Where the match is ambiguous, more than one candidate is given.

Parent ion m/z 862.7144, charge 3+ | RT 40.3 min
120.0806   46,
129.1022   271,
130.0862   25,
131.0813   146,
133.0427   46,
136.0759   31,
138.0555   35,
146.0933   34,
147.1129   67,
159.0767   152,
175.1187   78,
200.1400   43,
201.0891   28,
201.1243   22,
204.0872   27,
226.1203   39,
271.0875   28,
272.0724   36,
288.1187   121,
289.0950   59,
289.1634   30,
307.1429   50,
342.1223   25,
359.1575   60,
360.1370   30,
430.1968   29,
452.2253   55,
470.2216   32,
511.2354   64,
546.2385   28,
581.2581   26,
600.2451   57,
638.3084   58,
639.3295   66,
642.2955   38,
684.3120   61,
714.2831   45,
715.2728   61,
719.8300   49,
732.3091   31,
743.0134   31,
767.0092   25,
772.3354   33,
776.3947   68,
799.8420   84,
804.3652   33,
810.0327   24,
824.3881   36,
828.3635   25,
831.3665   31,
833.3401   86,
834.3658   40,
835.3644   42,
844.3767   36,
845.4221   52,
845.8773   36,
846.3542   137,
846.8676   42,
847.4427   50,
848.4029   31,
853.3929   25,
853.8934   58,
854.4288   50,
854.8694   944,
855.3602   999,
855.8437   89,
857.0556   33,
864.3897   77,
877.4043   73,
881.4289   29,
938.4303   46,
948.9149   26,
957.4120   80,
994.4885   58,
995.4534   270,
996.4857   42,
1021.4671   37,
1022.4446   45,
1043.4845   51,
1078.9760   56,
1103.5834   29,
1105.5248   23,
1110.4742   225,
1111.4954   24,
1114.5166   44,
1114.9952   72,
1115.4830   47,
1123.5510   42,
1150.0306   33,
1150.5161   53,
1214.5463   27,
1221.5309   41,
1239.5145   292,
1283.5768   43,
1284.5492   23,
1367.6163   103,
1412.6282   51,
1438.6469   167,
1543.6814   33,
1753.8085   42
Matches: {"SAEAADKC[Carbamidomethyl]PLMEC[Carbamidomethyl]EFAHKGFC[Carbamidomethyl]K": 0.99}
Chemical formula: C109H168N30O35S4
Monoisotopic mass: 2585.1171 Da
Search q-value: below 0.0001
Taxon: Dicentrarchus labrax
Precursor neutral mass: 2585.121 Da
Residues the ladder does not order: S1-A2, P9-L10, G19-F20
What each peak is: y1-H2O = 129.1022; b2 = 159.0767; a2 = 131.0813; b3 = 288.1187; b8 = 833.3401; y15++ = 957.4120; y14++ = 877.4043; y6 = 776.3947; y1 = 147.1129; y5 = 639.3295; y4 = 511.2354; b4 = 359.1575; y8 = 994.4885; y17++ = 1078.9760; y11 = 1412.6282; b10 = 1043.4845; y2 = 307.1429; y7 = 847.4427; immonium C(cam) = 133.0427; immonium F = 120.0806; y18++ = 1114.5166; y10 = 1283.5768; y14 = 1753.8085; y9 = 1123.5510; y10++ = 642.2955; y16++ = 1021.4671; prec-NH3+++ = 857.0556; y19++ = 1150.0306; y12 = 1543.6814; y12++ = 772.3354; b13++ = 732.3091; b5 = 430.1968; y20++ = 1214.5463; y15-NH3++ = 948.9149; y1-NH3 = 130.0862; y20+++ = 810.0327; y9-H2O = 1105.5248

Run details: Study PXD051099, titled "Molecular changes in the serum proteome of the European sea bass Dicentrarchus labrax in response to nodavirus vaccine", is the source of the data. Derived from Dicentrarchus labrax. Experimental condition: material: blood serum. Proteins were subjected to digestion with trypsin. Analysis was carried out on Orbitrap Exploris 480.